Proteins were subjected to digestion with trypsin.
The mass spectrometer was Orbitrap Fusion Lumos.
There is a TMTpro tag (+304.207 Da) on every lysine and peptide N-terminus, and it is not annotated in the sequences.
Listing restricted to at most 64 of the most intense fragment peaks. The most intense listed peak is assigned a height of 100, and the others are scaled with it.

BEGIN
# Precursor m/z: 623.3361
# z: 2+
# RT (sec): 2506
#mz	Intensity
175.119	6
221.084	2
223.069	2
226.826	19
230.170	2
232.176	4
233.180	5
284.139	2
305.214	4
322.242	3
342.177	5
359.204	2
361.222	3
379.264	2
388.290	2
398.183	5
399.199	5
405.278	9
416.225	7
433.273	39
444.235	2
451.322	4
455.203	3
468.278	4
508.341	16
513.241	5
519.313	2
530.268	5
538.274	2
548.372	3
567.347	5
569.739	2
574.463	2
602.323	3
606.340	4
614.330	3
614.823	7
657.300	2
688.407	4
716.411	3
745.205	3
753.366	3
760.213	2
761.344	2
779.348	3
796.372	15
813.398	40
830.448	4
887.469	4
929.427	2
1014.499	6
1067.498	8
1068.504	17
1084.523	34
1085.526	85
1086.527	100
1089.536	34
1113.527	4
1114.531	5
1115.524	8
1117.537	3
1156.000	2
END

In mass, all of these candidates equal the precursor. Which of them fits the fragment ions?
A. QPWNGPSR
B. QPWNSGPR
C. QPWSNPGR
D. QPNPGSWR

Final answer: A, QPWNGPSR. Matched b and y ions stand at 9 for A, 7 for B, 5 for C and 3 for D.

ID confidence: almost certain, 99%
Ions assigned: [(175.119, "y1"), (305.214, "cleaved tag"), (342.177, "y3-NH3"), (359.204, "y3"), (398.183, "int(PWN)"), (399.199, "y4-NH3"), (405.278, "a1"), (416.225, "y4"), (433.273, "b1"), (455.203, "int(PWNG)"), (513.241, "y5-NH3"), (530.268, "y5"), (614.330, "parent-H2O^2"), (614.823, "parent-NH3^2"), (688.407, "a3"), (716.411, "b3"), (796.372, "y7-NH3"), (813.398, "y7"), (830.448, "b4"), (887.469, "b5")]